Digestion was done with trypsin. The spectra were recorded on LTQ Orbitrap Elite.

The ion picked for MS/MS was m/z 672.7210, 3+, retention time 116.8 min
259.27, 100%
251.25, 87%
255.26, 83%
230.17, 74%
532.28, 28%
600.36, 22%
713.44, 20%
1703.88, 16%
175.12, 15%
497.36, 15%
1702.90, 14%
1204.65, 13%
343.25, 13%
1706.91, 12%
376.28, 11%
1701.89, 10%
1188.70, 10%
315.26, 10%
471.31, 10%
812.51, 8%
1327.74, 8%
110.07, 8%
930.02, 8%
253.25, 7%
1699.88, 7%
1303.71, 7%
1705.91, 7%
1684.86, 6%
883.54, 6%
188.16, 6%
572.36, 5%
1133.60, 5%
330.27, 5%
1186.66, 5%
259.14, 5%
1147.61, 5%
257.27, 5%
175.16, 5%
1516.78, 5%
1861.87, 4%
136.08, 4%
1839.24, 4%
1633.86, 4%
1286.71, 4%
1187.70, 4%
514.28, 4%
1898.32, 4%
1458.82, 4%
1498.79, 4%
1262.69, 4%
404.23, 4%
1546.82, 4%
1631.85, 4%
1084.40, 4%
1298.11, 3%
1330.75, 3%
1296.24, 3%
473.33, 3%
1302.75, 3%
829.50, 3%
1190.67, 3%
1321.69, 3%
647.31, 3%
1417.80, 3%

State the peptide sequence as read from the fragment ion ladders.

Neutral mass 2015.141 Da (precursor m/z 672.7210, 3+).

The y-ion series, read from the C-terminus, with a start of 19.018 (water plus a proton):
y1 175.12: +156.10 = R
y(n) 404.23: +229.11 = possibly Q + T
y(n) 532.28: +128.05 = Q
y(n) 647.31: +115.03 = D
y(n) 1133.60: +486.29 = possibly E + K(+229.16)
y(n) 1204.65: +71.05 = A
y(n) 1303.71: +99.06 = V
Difference between MH+ and the last y ion: 712.44 = a gap, left open

b ions in order from the N-terminus, measured from a proton (1.007):
b1 343.25: +342.24 = L/I with the terminal +229.16
b2 471.31: +128.06 = Q
b3 600.36: +129.05 = E
b4 713.44: +113.08 = L/I
b5 812.51: +99.07 = V
b6 883.54: +71.03 = A

Sequence with mass gaps: (tmt)-LQELVA[486.29 Da]DQ[229.11 Da]R. L stands for leucine or isoleucine, which have the same mass.

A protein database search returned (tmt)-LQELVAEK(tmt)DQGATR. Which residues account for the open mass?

EK(tmt) accounts for the 486.29 gap (calc. 486.300).
GAT accounts for the 229.11 gap (calc. 229.106).
The peptide's calculated mass is 2015.142 Da.

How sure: 0.99
Marked peaks: 175.12 y1, 230.17 intact tag, 259.14 y2-NH3, 315.26 a1, 343.25 b1, 404.23 y4, 471.31 b2, 514.28 y5-H2O, 532.28 y5, 572.36 a3, 600.36 b3, 647.31 y6, 713.44 b4, 812.51 b5, 883.54 b6, 1133.60 y8, 1204.65 y9, 1303.71 y10